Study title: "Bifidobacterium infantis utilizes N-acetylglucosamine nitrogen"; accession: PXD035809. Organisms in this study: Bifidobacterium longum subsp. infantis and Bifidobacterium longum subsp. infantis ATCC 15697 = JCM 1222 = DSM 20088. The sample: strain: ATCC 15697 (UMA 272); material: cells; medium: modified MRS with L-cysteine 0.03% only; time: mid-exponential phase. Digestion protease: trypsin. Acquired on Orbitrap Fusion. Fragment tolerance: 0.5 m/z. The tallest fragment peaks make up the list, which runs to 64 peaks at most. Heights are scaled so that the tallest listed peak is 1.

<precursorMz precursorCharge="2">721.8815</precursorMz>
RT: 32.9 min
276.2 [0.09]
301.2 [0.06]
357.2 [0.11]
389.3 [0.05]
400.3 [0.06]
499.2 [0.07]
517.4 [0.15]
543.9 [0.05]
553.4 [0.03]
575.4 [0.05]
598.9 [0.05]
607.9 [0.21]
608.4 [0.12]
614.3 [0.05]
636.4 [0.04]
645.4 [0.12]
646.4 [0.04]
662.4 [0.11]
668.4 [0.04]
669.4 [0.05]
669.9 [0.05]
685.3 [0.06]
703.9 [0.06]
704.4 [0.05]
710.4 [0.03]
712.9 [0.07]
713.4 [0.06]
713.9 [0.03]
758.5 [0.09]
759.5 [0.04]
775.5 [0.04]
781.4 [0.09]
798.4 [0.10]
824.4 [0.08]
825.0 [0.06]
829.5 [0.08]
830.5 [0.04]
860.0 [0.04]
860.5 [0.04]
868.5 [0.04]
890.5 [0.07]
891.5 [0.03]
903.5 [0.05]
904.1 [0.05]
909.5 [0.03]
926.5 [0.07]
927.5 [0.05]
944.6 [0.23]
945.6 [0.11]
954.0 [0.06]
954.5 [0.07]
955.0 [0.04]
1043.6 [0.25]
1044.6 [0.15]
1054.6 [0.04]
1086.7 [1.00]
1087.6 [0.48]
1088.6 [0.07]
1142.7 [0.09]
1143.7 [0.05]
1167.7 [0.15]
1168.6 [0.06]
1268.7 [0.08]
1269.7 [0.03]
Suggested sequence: NGEVVDALQQLTR (firm)
Modifications: none | Elemental formula: C60H103N19O22 | Precursor error: -2.8 ppm | Bond coverage: 11 of 12 | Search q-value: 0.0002 | Neutral mass: 1441.748 Da | Order taken from the database: N1-G2
Ion assignments:
- 276.2: y2 +TR
- 389.3: y3 +L
- 517.4: y4 +Q
- 645.4: y5 +Q
- 758.5: y6 +L
- 829.5: y7 +A
- 944.6: y8 +D
- 1043.6: y9 +V
- 1142.7: y10 +V
- 636.4: y11^2 +E
- 301.2: b3 +NGE
- 400.3: b4 +V
- 499.2: b5 +V
- 614.3: b6 +D
- 685.3: b7 +A
- 798.4: b8 +L
- 926.5: b9 +Q
- 1054.6: b10 +Q
- 1167.7: b11 +L
- 1268.7: b12 +T
- 668.4: b7-NH3
- 781.4: b8-NH3
- 909.5: b9-NH3
- 712.9: precursor-H2O^2
- 646.4: y5 iso1
- 759.5: y6 iso1
- 830.5: y7 iso1
- 945.6: y8 iso1
- 1044.6: y9 iso1
- 1143.7: y10 iso1
- 1168.6: b11 iso1
- 1269.7: b12 iso1